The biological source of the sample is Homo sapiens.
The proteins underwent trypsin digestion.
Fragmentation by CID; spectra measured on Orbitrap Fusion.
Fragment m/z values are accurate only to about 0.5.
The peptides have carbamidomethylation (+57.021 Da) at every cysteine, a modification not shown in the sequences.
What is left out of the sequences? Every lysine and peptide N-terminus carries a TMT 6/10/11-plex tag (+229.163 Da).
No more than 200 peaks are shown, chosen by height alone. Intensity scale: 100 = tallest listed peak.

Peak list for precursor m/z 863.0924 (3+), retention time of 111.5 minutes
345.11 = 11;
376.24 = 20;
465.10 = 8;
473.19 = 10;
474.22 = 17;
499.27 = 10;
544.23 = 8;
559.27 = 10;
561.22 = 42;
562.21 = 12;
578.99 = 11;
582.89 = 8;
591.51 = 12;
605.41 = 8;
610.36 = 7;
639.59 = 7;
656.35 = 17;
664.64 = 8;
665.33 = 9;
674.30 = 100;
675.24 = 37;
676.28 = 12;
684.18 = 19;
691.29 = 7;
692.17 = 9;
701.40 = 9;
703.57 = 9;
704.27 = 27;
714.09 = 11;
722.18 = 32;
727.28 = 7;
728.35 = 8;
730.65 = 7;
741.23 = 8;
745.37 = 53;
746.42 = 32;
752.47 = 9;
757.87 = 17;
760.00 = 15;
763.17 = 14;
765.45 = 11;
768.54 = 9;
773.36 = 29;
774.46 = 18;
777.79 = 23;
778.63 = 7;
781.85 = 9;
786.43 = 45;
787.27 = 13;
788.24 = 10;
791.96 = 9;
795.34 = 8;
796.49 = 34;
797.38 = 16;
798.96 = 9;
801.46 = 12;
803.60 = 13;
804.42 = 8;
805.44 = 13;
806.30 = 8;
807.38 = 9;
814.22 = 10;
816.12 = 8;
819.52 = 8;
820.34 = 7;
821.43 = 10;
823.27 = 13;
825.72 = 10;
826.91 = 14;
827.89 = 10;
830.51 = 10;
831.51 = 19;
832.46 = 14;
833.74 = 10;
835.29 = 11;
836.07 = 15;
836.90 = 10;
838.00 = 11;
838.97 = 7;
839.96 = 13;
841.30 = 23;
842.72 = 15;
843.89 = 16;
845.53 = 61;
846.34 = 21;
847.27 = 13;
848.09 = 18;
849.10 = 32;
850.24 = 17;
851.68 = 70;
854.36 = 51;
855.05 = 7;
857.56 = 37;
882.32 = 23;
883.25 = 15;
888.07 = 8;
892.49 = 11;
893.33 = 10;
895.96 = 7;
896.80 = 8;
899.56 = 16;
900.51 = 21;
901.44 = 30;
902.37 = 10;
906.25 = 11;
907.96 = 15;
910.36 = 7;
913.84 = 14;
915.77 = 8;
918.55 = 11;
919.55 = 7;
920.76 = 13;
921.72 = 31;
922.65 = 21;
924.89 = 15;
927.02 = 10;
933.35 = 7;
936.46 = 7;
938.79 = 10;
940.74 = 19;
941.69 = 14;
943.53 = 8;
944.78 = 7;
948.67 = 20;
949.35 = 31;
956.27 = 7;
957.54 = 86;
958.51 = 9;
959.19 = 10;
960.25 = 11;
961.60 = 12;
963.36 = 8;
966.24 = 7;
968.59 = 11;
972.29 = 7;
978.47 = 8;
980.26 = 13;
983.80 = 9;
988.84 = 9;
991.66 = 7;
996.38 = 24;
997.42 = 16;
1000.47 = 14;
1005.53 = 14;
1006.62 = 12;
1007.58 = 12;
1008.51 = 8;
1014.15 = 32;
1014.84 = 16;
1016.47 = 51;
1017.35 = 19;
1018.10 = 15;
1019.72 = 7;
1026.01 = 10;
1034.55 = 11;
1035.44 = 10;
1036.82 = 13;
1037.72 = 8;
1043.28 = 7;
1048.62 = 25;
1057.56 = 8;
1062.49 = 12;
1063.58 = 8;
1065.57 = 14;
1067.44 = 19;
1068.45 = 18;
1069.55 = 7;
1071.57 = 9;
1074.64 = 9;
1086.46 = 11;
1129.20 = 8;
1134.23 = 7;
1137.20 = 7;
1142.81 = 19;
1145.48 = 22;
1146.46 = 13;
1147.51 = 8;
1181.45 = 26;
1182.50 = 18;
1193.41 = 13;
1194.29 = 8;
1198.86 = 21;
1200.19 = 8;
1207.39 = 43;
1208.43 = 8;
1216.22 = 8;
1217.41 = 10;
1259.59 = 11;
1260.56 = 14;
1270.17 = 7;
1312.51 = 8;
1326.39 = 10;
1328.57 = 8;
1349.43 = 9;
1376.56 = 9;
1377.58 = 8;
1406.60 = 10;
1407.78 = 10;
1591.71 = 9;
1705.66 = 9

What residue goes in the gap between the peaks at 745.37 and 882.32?
A difference of 136.95 is observed; it matches histidine (H), residue mass 137.06.

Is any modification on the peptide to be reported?
No, nothing to report.

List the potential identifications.
DLTDVQDENFNANHALSGLER (prob. 0.99)

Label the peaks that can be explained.
y4 at 474.22, y5 at 561.22, y7 at 745.37, y8 at 882.32, y9 at 996.38, y10 at 1067.44, y11 at 1181.45, y11(2+) at 591.51, y12 at 1328.57, y13(2+) at 722.18, y14(2+) at 786.43, y15(2+) at 843.89, y16(2+) at 907.96, y19(2+) at 1065.57, b1 at 345.11, b3 at 559.27, b5 at 773.36, b6 at 901.44, b7 at 1016.47, b8 at 1145.48, b9 at 1259.59, b10 at 1406.60, b12 at 1591.71, b12(2+) at 796.49, b13 at 1705.66, b14(2+) at 921.72, b16(2+) at 1014.15, b17(2+) at 1057.56, b20(2+) at 1207.39, y5-NH3 at 544.23, y7-H2O at 727.28, y7-NH3 at 728.35, y9-H2O at 978.47, y6 or b4 at 674.30, y17(2+) or b15(2+) at 957.54, y5+i at 562.21, y7+i at 746.42, b5+i at 774.46, y8+i at 883.25, b6+i at 902.37, y9+i at 997.42, b7+i at 1017.35, b8+i at 1146.46, y11+i at 1182.50, b10+i at 1407.78

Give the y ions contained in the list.
y4, y5, y7, y8, y9, y10, y11, y12, y13, y14, y15, y16 and y19.

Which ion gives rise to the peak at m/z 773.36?
The annotation at m/z 773.36 is b5, which stands for the first 5 residues (DLTDV), charge 1+.

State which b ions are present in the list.
b1, b3, b5, b6, b7, b8, b9, b10, b12, b13, b14, b16, b17 and b20.

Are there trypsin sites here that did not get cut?
None present.